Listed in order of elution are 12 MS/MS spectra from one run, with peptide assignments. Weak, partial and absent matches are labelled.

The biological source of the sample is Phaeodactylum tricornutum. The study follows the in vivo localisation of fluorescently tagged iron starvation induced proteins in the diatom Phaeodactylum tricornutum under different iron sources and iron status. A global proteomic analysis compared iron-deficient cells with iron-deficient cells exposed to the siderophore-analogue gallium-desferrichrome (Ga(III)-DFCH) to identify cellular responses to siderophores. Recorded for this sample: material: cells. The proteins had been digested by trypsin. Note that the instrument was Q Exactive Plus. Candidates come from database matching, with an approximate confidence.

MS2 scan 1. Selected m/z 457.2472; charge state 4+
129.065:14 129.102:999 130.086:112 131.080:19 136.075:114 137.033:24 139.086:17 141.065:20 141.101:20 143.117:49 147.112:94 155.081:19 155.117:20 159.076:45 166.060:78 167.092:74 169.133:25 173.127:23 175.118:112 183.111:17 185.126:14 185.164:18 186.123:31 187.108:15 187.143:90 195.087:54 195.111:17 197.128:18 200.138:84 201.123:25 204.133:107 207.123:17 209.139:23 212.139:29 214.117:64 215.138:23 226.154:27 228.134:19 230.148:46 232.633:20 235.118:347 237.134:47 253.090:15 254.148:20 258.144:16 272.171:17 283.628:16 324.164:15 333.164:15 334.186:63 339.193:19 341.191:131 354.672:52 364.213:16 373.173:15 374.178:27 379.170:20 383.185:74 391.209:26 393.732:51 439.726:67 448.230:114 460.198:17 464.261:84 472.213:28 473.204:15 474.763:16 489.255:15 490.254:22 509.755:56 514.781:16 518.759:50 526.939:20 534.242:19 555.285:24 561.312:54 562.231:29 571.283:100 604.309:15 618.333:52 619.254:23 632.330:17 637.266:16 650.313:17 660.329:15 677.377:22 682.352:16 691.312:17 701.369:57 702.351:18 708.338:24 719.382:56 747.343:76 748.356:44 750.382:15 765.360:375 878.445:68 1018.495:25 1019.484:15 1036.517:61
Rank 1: TKPHVNIGTIGH(ox)VDHGK
Probability: 0.55
Not ruled out: something unlisted 0.45
Precursor neutral mass: 1824.960 Da
Fragment assignments:
y1-H2O 129.102
y7 765.360
y3 341.191
internal PHVN 448.230
y1-NH3 130.086
y2 204.133
y1 147.112
b4 464.261
y7-H2O 747.343
y7^2 383.185
y8 878.445
y8^2 439.726
internal PHV 334.186
y10 1036.517
y10-H2O^2 509.755
internal PHVNI 561.312
internal PHVNIG 618.333
y6^2 354.672
y10^2 518.759
b2 230.148
y2-H2O 186.123
b2-H2O 212.139
y7-H2O^2 374.178
y10-H2O 1018.495
y6 708.338
y5 555.285
b6 677.377
y9^2 490.254
b4^2 232.633
b6^2 339.193
y12^2 632.330
y6-NH3 691.312
b9^2 474.763
y10-NH3 1019.484
y3-NH3 324.164
y14^2 750.382
y2-NH3 187.108

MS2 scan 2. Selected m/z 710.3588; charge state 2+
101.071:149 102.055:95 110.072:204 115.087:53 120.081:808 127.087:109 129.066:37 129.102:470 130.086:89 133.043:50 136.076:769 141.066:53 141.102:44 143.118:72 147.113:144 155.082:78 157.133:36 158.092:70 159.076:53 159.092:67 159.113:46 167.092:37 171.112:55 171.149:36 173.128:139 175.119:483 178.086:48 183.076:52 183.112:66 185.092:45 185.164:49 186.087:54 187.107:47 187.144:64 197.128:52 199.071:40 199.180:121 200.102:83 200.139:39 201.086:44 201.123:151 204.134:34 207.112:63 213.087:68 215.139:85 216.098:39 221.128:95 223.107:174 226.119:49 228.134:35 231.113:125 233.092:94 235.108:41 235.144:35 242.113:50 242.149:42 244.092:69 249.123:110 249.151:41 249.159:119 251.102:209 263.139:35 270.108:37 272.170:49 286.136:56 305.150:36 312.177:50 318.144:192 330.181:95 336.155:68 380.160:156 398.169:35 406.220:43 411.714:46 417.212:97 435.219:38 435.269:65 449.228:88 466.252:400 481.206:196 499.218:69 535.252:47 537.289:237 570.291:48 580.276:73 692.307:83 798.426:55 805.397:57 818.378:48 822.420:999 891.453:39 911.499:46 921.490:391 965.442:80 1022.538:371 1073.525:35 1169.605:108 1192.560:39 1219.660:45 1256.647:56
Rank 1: YSFTVID(cam)APGHR
Probability: 0.40
Not ruled out: something unlisted 0.60
Precursor neutral mass: 1418.703 Da
Fragment assignments:
y7 822.420
immonium F 120.081
immonium Y 136.076
y1 175.119
y4 466.252
y8 921.490
y9 1022.538
y5 537.289
b2 251.102
immonium H 110.072
b4-H2O 481.206
internal SFT-H2O 318.144
a2 223.107
b3-H2O 380.160
internal TV 201.123
internal TV-CO 173.128
internal FT-H2O 231.113
internal FT 249.123
internal PG-CO 127.087
y10 1169.605
internal FT-CO 221.128
b2-H2O 233.092
y4-NH3 449.228
y6-NH3 692.307
internal PG 155.082
b5-H2O 580.276
y1-NH3 158.092
b4 499.218
internal D(cam)A 244.092
internal SFT 336.155
internal TV-H2O 183.112
internal SF-CO 207.112
y7-NH3 805.397
y11 1256.647
y2 312.177
internal APG 226.119
y7^2 411.714
internal SF 235.108
internal D(cam)A-CO 216.098
b3 398.169

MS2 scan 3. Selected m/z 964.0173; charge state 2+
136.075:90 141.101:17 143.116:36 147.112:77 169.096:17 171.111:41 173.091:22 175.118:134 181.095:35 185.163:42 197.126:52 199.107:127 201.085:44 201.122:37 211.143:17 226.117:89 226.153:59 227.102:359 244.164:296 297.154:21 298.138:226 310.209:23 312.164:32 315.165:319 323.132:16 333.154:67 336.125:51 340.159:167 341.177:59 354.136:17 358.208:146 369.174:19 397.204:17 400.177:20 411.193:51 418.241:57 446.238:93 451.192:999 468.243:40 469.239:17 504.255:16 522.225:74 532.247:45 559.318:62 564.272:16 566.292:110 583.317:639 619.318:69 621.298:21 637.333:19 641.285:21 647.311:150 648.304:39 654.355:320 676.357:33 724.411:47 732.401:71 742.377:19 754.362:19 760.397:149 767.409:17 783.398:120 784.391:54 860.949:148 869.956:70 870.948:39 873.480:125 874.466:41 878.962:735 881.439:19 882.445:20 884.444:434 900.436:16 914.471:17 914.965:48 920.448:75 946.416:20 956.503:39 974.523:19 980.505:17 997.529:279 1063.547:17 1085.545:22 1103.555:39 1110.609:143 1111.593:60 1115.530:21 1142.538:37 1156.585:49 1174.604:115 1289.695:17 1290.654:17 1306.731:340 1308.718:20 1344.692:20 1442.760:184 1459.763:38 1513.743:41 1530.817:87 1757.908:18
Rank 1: VAPEAH(ox)PVLLTEAPQNPK
Probability: 0.90
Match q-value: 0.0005 | Precursor neutral mass: 1926.020 Da | Residues the ladder does not order: P3-E4, P7-V8, P14-Q15
Fragment assignments:
internal PEAH(ox) 451.192
y16^2 878.962
y5 583.317
y8 884.444
internal PE 227.102
y12 1306.731
y6 654.355
y2 244.164
y9 997.529
internal APE 298.138
y13-NH3 1442.760
internal PQN 340.159
internal PEAH(ox)PV 647.311
y3 358.208
y10 1110.609
internal PE-CO 199.107
y7 783.398
y5-NH3 566.292
internal PQ 226.117
y14 1530.817
y1 147.112
y16-H2O^2 869.956
y3-NH3 341.177
y2-H2O 226.153
internal PV 197.126
internal EA 201.085
b2 171.111
b5 468.243
y13 1459.763
a2 143.116
internal PVL 310.209
internal EA-CO 173.091
b6 621.298
internal APQ 297.154
b17-NH3^2 882.445
b13 1344.692
b12^2 637.333
internal APEA 369.174
internal EAH(ox) 354.136
y4-NH3 469.239
y12-NH3 1289.695
internal AP 169.096
b4 397.204
y17^2 914.471
internal AP-CO 141.101
y9-NH3 980.505

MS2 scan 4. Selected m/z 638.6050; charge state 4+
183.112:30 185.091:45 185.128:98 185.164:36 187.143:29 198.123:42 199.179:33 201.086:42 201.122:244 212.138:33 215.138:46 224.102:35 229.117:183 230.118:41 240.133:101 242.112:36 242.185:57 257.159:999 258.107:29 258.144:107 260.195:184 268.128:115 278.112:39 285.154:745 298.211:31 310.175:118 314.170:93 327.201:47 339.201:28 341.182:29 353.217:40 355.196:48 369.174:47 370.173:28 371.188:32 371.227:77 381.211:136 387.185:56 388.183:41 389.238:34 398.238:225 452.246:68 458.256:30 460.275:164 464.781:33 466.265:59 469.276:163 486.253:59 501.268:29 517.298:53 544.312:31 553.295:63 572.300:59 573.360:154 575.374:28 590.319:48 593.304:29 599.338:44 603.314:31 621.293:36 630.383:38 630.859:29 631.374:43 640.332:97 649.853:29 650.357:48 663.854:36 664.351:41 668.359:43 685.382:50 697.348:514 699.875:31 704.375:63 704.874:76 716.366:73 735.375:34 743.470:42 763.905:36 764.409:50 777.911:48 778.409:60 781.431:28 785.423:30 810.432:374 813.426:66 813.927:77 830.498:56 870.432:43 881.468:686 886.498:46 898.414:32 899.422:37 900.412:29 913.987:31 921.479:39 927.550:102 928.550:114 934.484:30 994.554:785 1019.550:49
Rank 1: VETGVIKPGIH(cam)AM(ox)FAPSGIIAEIK
Probability: 0.35
Not ruled out: something unlisted 0.65
Precursor neutral mass: 2550.391 Da
Fragment assignments:
a2 201.122
y2 260.195
b2 229.117
y4 460.275
y5 573.360
y9 iso1 928.550
y9 927.550
y3-H2O 371.227
b5 486.253
y2-H2O 242.185
y8 830.498
b4 387.185
b4-H2O 369.174
b6 599.338
y7 743.470
y3 389.238
a5 458.256

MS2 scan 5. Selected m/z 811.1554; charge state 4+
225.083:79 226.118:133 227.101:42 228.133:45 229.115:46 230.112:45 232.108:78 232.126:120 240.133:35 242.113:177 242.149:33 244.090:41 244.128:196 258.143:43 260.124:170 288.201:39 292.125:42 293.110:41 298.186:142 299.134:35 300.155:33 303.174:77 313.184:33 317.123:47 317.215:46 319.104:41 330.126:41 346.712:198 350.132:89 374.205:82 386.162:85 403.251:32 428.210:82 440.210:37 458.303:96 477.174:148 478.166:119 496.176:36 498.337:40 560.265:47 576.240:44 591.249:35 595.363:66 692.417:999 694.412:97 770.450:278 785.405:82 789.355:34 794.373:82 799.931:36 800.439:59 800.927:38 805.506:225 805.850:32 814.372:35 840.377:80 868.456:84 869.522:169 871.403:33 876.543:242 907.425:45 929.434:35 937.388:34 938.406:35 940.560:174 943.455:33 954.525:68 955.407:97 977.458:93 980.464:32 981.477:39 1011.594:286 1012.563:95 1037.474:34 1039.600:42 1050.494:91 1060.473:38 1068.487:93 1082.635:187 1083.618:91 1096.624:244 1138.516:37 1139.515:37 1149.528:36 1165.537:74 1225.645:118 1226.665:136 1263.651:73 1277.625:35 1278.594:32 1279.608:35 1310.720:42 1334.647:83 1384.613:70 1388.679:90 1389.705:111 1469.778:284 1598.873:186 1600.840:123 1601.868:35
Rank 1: (cam)-TTGC(cam)VLDSGDGVSHTVPIYEGYALPHAVIR
Probability: 0.40
Not ruled out: something unlisted 0.60
Precursor neutral mass: 3240.592 Da
Fragment assignments:
y6 692.417
y10 1096.624
y8 876.543
y7 805.506
y6^2 346.712
internal GVS 244.128
y14 1598.873
b2-H2O 242.113
b2 260.124
b4 477.174
y5^2 298.186
internal GVS-H2O 226.118
a2 232.126
y11 1225.645
y4 458.303
internal YEG 350.132
internal PIY 374.205
y5 595.363
y14^2 iso1 800.439
b5 576.240
y9 1039.600
internal TGC(cam) 319.104
y2 288.201
y14^2 799.931
b3-H2O 299.134
y7^2 403.251

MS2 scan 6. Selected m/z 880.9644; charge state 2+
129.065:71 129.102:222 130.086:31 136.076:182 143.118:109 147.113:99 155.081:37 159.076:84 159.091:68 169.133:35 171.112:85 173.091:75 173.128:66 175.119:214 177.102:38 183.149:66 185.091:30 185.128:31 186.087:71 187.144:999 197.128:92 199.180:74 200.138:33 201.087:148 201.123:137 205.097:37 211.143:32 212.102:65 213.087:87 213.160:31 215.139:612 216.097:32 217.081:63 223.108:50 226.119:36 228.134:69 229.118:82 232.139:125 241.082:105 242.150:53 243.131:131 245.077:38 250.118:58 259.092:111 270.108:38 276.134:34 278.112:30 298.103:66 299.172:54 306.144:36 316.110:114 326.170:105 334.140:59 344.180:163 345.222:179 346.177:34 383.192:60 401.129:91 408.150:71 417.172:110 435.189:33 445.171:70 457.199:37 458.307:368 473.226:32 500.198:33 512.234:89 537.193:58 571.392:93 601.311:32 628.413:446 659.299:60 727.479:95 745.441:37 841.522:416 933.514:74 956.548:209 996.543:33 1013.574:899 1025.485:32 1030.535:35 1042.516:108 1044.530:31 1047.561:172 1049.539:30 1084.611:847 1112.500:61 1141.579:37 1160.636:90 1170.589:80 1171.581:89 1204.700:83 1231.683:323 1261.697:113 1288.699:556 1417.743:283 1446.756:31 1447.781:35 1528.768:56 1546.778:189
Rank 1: no confident match
Precursor neutral mass: 1759.914 Da

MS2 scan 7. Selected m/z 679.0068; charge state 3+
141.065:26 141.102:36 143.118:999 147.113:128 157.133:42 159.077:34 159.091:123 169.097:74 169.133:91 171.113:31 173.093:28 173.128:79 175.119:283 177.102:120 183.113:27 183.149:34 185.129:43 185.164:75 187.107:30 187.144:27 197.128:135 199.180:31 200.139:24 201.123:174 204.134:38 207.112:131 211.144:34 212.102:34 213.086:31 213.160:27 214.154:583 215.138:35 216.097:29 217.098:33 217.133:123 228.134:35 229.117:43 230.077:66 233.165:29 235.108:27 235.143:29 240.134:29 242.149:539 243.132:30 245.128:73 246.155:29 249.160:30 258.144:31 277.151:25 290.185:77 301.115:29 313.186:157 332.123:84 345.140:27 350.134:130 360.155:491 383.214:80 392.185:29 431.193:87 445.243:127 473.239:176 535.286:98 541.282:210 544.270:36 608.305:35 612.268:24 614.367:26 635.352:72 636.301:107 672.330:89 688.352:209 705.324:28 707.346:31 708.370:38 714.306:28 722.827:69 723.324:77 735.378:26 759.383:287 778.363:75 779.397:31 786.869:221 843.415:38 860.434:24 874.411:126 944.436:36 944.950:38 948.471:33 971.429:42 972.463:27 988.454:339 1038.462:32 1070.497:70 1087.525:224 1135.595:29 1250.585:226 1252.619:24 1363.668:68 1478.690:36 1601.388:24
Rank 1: (cam)-LAAPFDLYVNDAFGTAHR
Probability: 0.85
Not ruled out: something unlisted 0.15
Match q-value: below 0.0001 | Protein's organism: Phaeodactylum tricornutum | Precursor neutral mass: 2033.999 Da | Residues the ladder does not order: P4-F5, G14-T15, A16-H17
Fragment assignments:
a1 143.118
a2 214.154
b2 242.149
internal PFD 360.155
y9 988.454
y7 759.383
y1 175.119
y11 1250.585
y10 1087.525
y5 541.282
y6 688.352
internal PFDL 473.239
internal DL-CO 201.123
b3 313.186
y8 874.411
internal PF-CO 217.133
internal PFDLY 636.301
b6 672.330
internal APFD 431.193
y3 383.214
internal AP 169.097
internal PF 245.128
y10-NH3 1070.497
y12 1363.668
internal ND 230.077
internal DL 229.117
y9-NH3 971.429
y13 1478.690
internal AP-CO 141.102
y10^2 544.270
internal GT 159.077
b8 948.471
b1 171.113
internal LY-CO 249.160
internal NDA 301.115
internal AAP 240.134
internal TA 173.093
internal GT-H2O 141.065
internal LY 277.151

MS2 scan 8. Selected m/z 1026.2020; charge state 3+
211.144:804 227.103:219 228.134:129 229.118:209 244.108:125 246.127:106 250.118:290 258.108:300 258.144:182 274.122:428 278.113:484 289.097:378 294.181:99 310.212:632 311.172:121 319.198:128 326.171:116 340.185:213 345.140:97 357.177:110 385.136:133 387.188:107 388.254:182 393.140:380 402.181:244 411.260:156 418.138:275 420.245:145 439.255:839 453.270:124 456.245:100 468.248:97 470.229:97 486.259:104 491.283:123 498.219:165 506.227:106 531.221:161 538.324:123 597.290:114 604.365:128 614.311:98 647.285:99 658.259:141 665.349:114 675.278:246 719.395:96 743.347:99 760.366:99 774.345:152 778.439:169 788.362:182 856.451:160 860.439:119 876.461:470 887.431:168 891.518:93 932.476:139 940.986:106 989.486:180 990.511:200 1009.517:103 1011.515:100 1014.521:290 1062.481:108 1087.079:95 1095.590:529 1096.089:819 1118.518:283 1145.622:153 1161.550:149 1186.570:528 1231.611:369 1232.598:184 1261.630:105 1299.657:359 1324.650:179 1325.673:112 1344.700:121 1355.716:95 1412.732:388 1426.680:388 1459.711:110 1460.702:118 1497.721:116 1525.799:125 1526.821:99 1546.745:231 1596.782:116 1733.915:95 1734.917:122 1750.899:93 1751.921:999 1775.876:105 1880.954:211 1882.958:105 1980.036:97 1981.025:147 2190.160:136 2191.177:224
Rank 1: IC(cam)QESGLVPIVEPEILID(cam)GTHDLATTAK
Probability: 0.70
Not ruled out: something unlisted 0.30
Precursor neutral mass: 3075.584 Da
Fragment assignments:
y16 1751.921
internal PIVE 439.255
y20^2 iso1 1096.089
internal LVP 310.212
y20^2 1095.590
y11 1186.570
y16^2 876.461
b2 274.122
y13 1412.732
y12 1299.657
y10 1014.521
internal C(cam)QE 418.138
b6 675.278
b3 402.181
y20 iso1 2191.177
internal PEI 340.185
y17 1880.954
y18^2 990.511
internal SGL 258.144
b7 788.362
b8 887.431
b4 531.221
y8 856.451
y18 iso1 1981.025
y4 420.245
b6-NH3 658.259
y17-NH3^2 932.476
y20 2190.160
y6 604.365
y3 319.198
internal PEIL 453.270
y5 491.283
y16-H2O iso1 1734.917
internal VEP 326.171
internal PIVEPE 665.349
b12 1325.673
internal ESGL 387.188
y17^2 940.986
a2 246.127
internal LID(cam)G 456.245
a6 647.285
a7 760.366
internal QES 345.140
y18 1980.036
y7 719.395
y20-NH3^2 1087.079
y16-H2O 1733.915

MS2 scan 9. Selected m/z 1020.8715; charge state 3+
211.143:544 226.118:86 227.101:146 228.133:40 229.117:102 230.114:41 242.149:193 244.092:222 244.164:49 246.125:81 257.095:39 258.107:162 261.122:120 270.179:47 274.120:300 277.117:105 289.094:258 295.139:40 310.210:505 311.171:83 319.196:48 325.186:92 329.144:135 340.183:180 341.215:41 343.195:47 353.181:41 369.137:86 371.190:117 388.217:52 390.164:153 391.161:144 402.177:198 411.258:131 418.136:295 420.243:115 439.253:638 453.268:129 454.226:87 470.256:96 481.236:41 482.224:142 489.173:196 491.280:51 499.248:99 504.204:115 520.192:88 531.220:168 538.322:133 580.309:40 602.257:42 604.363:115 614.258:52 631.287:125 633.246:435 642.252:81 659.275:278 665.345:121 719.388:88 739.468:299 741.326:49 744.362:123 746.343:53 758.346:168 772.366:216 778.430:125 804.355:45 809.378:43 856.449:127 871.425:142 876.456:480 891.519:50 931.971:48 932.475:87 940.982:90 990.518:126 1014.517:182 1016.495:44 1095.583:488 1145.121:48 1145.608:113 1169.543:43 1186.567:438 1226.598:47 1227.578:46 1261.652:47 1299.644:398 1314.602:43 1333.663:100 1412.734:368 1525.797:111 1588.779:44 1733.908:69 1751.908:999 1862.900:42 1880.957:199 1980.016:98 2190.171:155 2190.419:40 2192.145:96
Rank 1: IC(cam)QEAGLVPIVEPEILID(cam)GTHDLATTAK
Probability: 0.75
Not ruled out: something unlisted 0.25
Precursor neutral mass: 3059.593 Da
Fragment assignments:
y16 1751.908
internal PIVE 439.253
internal PI 211.143
internal LVP 310.210
y20^2 1095.583
y16^2 876.456
y11 1186.567
y12 1299.644
y13 1412.734
b2 274.120
internal C(cam)QE 418.136
b6 659.275
internal C(cam)Q 289.094
b7 772.366
y17 1880.957
b3 402.177
internal C(cam)QEA 489.173
internal AGL 242.149
y10 1014.517
internal PEI 340.183
b4 531.220
internal QE 258.107
y20 2190.171
internal EP 227.101
b8 871.425
internal QEA 329.144
internal PEIL 453.268
y8 856.449
y18^2 990.518
a6 631.287
a7 744.362
internal PIVEPE 665.345
internal EAGL 371.190
y6 604.363
y4 420.243
y14 1525.797
internal VE 229.117
y10-NH3^2 499.248
y18 1980.016
y17^2 940.982
y7 719.388
y17-NH3^2 932.475
b6-NH3 642.252
a2 246.125
y16-H2O 1733.908
y5 491.280
y17-H2O^2 931.971
y21^2 1145.121
y3 319.196
internal GLV 270.179
y11-NH3 1169.543
b5 602.257
internal AGLV 341.215
internal QE-CO 230.114

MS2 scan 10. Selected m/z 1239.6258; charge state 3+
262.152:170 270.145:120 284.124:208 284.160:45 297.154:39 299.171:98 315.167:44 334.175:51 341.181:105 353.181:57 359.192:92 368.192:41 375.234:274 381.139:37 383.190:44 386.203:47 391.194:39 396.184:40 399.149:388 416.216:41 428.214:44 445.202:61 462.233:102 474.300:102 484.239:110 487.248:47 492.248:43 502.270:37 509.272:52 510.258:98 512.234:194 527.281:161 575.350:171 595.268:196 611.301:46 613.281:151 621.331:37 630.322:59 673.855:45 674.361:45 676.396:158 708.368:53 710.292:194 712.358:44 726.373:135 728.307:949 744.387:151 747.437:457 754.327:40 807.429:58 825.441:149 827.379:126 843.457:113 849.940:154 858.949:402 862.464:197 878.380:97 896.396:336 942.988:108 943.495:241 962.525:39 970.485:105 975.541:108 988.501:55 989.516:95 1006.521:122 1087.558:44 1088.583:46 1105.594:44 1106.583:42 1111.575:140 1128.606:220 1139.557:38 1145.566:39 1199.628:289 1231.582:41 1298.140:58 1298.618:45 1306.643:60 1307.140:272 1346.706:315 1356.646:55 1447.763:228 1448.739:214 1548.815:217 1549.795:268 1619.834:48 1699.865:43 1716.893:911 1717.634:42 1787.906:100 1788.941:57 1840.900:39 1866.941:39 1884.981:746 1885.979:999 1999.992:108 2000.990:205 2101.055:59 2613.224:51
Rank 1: GSITSVQAVYVPADDLTDPAPATTFAH(ox)LDATTVLSR
Probability: 0.90
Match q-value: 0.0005 | Protein's organism: Phaeodactylum tricornutum | Precursor neutral mass: 3715.856 Da | Residues the ladder does not order: G1-T4, S5-A8, P12-L16, S35-R36
Fragment assignments:
y18 iso1 1885.979
y16 1716.893
y18 1884.981
y7 747.437
y16^2 858.949
internal PADD 399.149
y12 1346.706
y11 1199.628
y3 375.234
y18^2 iso1 943.495
y13 1447.763
y10 1128.606
y14 1548.815
internal PAD 284.124
b20 2000.990
y8 862.464
internal PADDL 512.234
y5 575.350
y2 262.152
b6-H2O 527.281
y6 676.396
y16-H2O^2 849.940
internal PADDLT 613.281
b8 744.387
b9-H2O 825.441
y10-NH3 1111.575
b8-H2O 726.373
b10 1006.521
internal PAT 270.145
b9 843.457
y19 1999.992
y18^2 942.988
y9 975.541
b4-H2O 341.181
internal QAVY 462.233
y4 474.300
y17 1787.906
internal VQA 299.171
b4 359.192
y25^2 1306.643
y20 2101.055
y25-NH3^2 1298.140
b10-H2O 988.501
internal AVY 334.175
y15 1619.834
internal SVQA 386.203
y12^2 iso1 674.361
y12^2 673.855
internal SVQ 315.167
b5-H2O 428.214
b11 1105.594
internal VPAD 383.190
b17-H2O 1699.865
internal TSVQ 416.216
internal SVQ-H2O 297.154

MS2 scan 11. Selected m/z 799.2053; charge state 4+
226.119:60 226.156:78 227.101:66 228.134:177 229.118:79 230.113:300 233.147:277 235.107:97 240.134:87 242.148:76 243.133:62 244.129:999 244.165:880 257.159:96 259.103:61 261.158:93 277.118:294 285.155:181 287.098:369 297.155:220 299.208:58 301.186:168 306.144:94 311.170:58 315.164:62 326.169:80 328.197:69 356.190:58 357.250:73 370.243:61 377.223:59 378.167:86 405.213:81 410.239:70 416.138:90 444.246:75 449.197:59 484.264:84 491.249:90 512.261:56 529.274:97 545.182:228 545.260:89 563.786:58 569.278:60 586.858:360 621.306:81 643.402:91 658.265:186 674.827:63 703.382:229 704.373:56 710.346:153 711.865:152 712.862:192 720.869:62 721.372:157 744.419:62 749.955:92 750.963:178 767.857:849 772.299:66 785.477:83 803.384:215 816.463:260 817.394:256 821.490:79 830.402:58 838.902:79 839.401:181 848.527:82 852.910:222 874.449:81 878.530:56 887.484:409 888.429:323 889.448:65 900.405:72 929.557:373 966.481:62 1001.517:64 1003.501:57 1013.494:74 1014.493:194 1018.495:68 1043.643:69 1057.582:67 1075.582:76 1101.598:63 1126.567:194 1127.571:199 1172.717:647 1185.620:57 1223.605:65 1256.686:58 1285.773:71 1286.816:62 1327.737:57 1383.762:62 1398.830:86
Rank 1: NDEELNKLLGNVTIAAGGVLPNIH(cam)AILLPK
Probability: 0.35
Not ruled out: something unlisted 0.65
Precursor neutral mass: 3192.792 Da
Fragment assignments:
y2 244.165
y10 1172.717
y10^2 586.858
b10 iso1 1127.571
b10 1126.567
b13-H2O^2 711.865
y14^2 749.955
y11^2 643.402
y15^2 785.477
y7 848.527
y2-H2O 226.156
y3 357.250
b11-NH3 1223.605
b13^2 720.869
b10^2 563.786

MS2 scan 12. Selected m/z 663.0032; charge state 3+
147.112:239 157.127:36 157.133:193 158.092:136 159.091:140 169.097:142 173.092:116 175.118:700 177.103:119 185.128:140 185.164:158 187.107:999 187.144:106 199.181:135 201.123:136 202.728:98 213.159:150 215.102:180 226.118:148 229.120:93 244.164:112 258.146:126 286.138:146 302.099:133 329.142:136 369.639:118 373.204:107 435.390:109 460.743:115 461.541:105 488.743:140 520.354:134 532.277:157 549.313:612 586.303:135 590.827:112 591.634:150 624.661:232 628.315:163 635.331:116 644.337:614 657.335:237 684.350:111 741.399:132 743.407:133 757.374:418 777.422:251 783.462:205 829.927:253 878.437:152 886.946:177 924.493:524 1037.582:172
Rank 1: DVNKQDVLLFIDNIFR with a calcium ion in place of two protons (+37.947 Da); the site is not settled
Probability: 0.90
Protein's organism: Phaeodactylum tricornutum | Precursor neutral mass: 1985.988 Da
Fragment assignments:
a2 187.107
y1 175.118
y4 549.313
y7 924.493
y12-NH3^2 757.374
y13^2 829.927
y6 777.422
p-NH3^3 657.335
y15^3 624.661
b2 215.102
y14^2 886.946
y8 1037.582
internal VL-CO 185.164
y14-NH3^2 878.437
y14^3 591.634
internal VL 213.159
y1-NH3 158.092
b3 329.142
b6^2 369.639
b4^2 229.120